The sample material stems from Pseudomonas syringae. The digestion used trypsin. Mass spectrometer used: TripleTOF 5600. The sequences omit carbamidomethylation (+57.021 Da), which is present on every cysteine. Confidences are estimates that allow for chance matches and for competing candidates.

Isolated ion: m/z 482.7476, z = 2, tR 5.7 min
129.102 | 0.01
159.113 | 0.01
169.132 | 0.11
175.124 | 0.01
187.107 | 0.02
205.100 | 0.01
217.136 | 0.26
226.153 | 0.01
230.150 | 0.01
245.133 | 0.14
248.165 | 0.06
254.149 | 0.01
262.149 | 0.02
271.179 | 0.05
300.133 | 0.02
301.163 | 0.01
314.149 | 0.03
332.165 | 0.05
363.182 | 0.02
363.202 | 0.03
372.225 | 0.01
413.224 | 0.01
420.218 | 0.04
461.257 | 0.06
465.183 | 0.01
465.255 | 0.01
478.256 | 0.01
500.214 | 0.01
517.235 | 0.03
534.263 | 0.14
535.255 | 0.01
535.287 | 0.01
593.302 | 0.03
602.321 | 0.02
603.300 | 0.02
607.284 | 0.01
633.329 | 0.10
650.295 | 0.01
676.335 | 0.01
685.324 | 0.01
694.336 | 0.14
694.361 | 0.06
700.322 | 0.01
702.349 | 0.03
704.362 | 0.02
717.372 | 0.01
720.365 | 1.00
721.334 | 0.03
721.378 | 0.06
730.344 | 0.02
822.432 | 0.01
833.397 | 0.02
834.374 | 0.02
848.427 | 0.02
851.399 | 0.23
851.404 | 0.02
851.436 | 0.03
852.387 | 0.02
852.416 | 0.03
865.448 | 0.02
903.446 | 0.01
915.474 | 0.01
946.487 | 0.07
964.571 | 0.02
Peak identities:
262.149,y2 +SR
363.202,y3 +T
420.218,y4 +G
534.263,y5 +N
633.329,y6 +V
720.365,y7 +S
851.404,y8 +M
245.133,b2 +IM
332.165,b3 +S
517.235,y5-NH3
702.349,y7-H2O
833.397,y8-H2O
834.374,y8-NH3
314.149,b3-H2O
413.224,b4-H2O
685.324,b7-H2O
217.136,a2
159.113,int SV-CO
187.107,int SV
Suggested sequence: IMSVNGTSR
Probability: 99%
Formula: C38H69N13O14S
Precursor error: -0.1 ppm
Matched intensity: 58%
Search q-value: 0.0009
Precursor neutral mass: 963.481 Da